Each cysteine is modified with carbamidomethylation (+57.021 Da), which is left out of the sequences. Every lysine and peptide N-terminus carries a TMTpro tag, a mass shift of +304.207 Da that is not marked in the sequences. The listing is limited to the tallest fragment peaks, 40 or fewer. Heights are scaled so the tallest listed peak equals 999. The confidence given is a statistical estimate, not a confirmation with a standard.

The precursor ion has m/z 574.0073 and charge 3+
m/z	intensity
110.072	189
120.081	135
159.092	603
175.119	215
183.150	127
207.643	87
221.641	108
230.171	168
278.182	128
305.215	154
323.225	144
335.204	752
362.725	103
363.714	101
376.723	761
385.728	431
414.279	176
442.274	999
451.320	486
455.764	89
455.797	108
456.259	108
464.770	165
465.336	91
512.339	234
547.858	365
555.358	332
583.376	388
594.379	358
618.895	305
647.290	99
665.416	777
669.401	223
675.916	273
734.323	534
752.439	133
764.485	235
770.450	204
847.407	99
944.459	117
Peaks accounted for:
immonium H: 110.072
immonium W: 159.092
b1^2: 221.641
b2^2: 278.182
intact tag: 305.215
b3^2: 335.204
b4-H2O^2: 376.723
b4^2: 385.728
a1: 414.279
b1: 442.274
y1: 451.320
b2: 555.358
y2: 594.379
y3: 665.416
b3: 669.401
b4-H2O: 752.439
y4: 764.485
b4: 770.450
Candidate peptides:
1. HINTWVAE[+14.0157]K, probability 90%
Formula: C67[13C]14H128N16[15N]4O20; Error: +2.1 ppm; Share of listed intensity explained: 63%; Backbone bonds with an ion: 8 of 8; Taxon: Homo sapiens; Neutral mass: 1719.000 Da; Stretches of unproven order: none

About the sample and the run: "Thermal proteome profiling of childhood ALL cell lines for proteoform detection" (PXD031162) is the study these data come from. The sample was taken from Homo sapiens. Experimental condition: material: cells; health: childhood B cell precursor acute lymphoblastic leukemia; extract: soluble protein after heat treatment; fraction: 56. Cleaved with trypsin. Acquisition details: instrument Q Exactive HF, fragmentation HCD.